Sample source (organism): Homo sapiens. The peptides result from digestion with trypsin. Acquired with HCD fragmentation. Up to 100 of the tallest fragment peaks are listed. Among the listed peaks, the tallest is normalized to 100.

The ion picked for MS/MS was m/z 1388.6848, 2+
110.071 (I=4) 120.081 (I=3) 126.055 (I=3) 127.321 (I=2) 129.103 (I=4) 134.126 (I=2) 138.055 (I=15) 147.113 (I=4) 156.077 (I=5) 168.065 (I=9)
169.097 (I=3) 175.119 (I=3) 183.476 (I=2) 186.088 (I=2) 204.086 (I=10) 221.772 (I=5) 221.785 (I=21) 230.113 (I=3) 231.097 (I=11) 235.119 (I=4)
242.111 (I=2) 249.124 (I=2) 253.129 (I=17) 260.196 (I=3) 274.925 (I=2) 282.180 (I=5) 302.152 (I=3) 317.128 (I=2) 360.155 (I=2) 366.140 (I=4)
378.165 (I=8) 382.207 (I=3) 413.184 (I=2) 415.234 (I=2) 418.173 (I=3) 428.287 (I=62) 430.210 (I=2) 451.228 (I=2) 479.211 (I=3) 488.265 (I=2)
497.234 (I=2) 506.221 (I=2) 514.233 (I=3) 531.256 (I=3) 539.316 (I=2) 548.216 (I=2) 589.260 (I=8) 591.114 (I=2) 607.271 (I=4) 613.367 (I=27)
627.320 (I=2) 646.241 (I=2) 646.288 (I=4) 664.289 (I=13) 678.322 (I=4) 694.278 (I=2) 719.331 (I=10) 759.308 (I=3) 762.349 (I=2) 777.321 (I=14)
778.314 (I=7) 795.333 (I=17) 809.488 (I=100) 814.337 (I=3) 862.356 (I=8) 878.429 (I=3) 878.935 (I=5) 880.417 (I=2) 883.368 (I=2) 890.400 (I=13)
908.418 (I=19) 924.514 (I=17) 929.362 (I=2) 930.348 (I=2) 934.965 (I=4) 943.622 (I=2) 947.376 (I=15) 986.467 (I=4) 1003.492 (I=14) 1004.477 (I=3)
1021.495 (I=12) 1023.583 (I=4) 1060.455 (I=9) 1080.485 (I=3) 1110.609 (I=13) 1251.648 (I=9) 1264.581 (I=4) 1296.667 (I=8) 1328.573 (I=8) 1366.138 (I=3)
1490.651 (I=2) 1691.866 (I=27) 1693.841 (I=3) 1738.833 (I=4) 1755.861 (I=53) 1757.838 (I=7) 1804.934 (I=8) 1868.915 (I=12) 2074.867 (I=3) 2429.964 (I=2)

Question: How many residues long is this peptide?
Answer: 26 amino acid residues.

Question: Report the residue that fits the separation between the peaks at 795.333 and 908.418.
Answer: The peaks are 113.085 apart, matching leucine or isoleucine (L/I) with residue mass 113.084.

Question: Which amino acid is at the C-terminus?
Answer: Lysine, written K.

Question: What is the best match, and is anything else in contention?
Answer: TEFTQGMILPTM[+15.9949]NGESVDPVGQPALK (prob. 0.99)

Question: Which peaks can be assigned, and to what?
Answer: 147.113 y1, 260.196 y2, 428.287 y4, 613.367 y6, 809.488 y8, 924.514 y9, 1023.583 y10, 1110.609 y11, 1296.667 y13, 1755.861 y17, 878.429 y17 2+, 1868.915 y18, 934.965 y18 2+, 231.097 b2, 378.165 b3, 479.211 b4, 607.271 b5, 664.289 b6, 795.333 b7, 908.418 b8, 1021.495 b9, 129.103 y1-H2O, 539.316 y5-NH3, 1691.866 y17-CH4SO, 1738.833 y17-NH3, 1804.934 y18-CH4SO, 360.155 b3-H2O, 589.260 b5-H2O, 646.288 b6-H2O, 777.321 b7-H2O, 778.314 b7-NH3, 890.400 b8-H2O, 1003.492 b9-H2O, 1004.477 b9-NH3, 880.417 a8, 169.097 int(PA), 186.088 int(QG), 230.113 int(TQ), 249.124 int(FT), 282.180 int(PAL), 302.152 int(GMI), 317.128 int(QGM), 382.207 int(PVGQ), 415.234 int(GMIL), 418.173 int(TQGM), 430.210 int(QGMI), 506.221 int(EFTQ), 120.081 imm. F, 878.935 y17 2+ isotope

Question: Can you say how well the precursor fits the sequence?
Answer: The m/z should be 1388.6802 in theory, so the error is +3.3 ppm.

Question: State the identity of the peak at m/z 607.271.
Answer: The peak at m/z 607.271 comes from b5, that is, the first 5 residues (TEFTQ), charge 1+.